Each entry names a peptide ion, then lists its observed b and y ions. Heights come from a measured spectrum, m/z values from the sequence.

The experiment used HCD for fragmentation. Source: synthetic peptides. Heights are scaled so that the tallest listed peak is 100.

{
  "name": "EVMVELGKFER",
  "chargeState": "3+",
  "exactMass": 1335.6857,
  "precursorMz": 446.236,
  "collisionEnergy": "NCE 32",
  "mz": [1108.582, 977.541, 878.473, 749.430, 636.346, 604.329, 579.325, 554.795, 517.273, 489.274, 459.227, 451.230, 439.740, 375.219, 360.159, 318.677, 304.162, 290.166, 229.118, 226.119, 175.119],
  "h": [1, 10, 57, 61, 100, 1, 14, 38, 1, 78, 1, 50, 53, 53, 23, 21, 10, 6, 42, 1, 22],
  "ion": ["y9", "y8", "y7", "y6", "y5", "y10 2+", "y4", "y9 2+", "b9 2+", "y8 2+", "b4", "y3", "y7 2+", "y6 2+", "b3", "y5 2+", "y2", "y4 2+", "b2", "y3 2+", "y1"]
}

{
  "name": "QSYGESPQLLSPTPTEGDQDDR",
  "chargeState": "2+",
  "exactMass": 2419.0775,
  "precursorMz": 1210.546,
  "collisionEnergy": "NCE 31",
  "mz": [1768.835, 1671.782, 1543.724, 1430.639, 1317.555, 1230.523, 1190.569, 1133.471, 1103.537, 1032.423, 990.453, 935.370, 884.921, 877.369, 834.322, 749.310, 705.280, 652.257, 648.258, 615.765, 565.225, 533.231, 436.183, 405.173, 379.161, 290.146, 216.098, 175.119],
  "h": [18, 1, 12, 33, 100, 85, 4, 7, 8, 47, 5, 3, 7, 3, 6, 4, 23, 7, 2, 2, 5, 27, 3, 3, 5, 22, 7, 16],
  "ion": ["y16", "y15", "y14", "y13", "y12", "y11", "b11", "y10", "b10", "y9", "b9", "y8", "y16 2+", "b8", "y7", "b7", "y6", "b6", "y5", "y11 2+", "b5", "y4", "b4", "y3", "b3", "y2", "b2", "y1"]
}

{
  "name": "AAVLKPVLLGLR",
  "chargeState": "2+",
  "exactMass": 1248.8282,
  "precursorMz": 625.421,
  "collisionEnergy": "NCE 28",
  "mz": [1107.761, 1075.724, 1008.693, 905.618, 895.609, 792.534, 767.514, 670.461, 589.903, 580.382, 571.393, 554.384, 504.850, 483.329, 458.309, 448.308, 384.261, 355.234, 345.224, 288.203, 242.150, 175.119, 143.081],
  "h": [1, 1, 10, 1, 18, 1, 100, 2, 4, 1, 1, 9, 6, 2, 1, 11, 3, 15, 1, 1, 40, 3, 2],
  "ion": ["y10", "b11", "y9", "b9", "y8", "b8", "y7", "y6", "y11 2+", "b6", "y5", "y10 2+", "y9 2+", "b5", "y4", "y8 2+", "y7 2+", "b4", "y3", "y2", "b3", "y1", "b2"]
}